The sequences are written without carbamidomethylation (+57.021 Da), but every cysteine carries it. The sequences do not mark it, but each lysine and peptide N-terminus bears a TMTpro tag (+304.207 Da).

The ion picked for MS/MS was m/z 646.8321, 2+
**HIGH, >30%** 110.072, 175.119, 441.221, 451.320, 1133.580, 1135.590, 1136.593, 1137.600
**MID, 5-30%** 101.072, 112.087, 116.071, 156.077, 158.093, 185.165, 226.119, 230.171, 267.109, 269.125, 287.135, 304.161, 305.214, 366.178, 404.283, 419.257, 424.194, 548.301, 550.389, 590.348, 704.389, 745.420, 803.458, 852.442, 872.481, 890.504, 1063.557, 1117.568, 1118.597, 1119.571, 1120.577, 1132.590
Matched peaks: y1 = 175.119, y2 = 304.161, y3 = 441.221, b1 = 404.283, b3 = 590.348, b5 = 852.442, y1-17 = 158.093, y2-17 = 287.135, y3-17 = 424.194, H immonium = 110.072, R-17 immonium = 112.087, whole tag = 305.214
Peptide: VGEFDHER (99%)
Modifications: only the fixed ones
Formula: C50[13C]7H86N14[15N]2O18
Calculated mass: 1291.6482 Da
Precursor mass error: +1.2 ppm
Matched intensity: 34%
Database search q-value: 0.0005
Residues whose order the peaks leave open: G2-E3, F4-D5

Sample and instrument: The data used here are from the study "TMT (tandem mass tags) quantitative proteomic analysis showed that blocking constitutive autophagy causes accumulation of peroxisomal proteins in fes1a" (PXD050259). The sample was taken from Arabidopsis thaliana. The study asks how autophagy contributes to acquired thermotolerance in Arabidopsis lacking the HSP70 co-chaperone FES1a. atg7 and atg7 fes1a seedlings were heat-acclimated, exposed to lethal heat stress and allowed to recover for 24 h, with unstressed seedlings as controls, in three biological replicates. Proteomes were compared by TMT quantitative proteomics. Recorded for this sample: material: seedlings; medium: MS solid medium. The peptides come from proteins digested with trypsin. Instrument used: Q Exactive HF. Fragmentation used: HCD.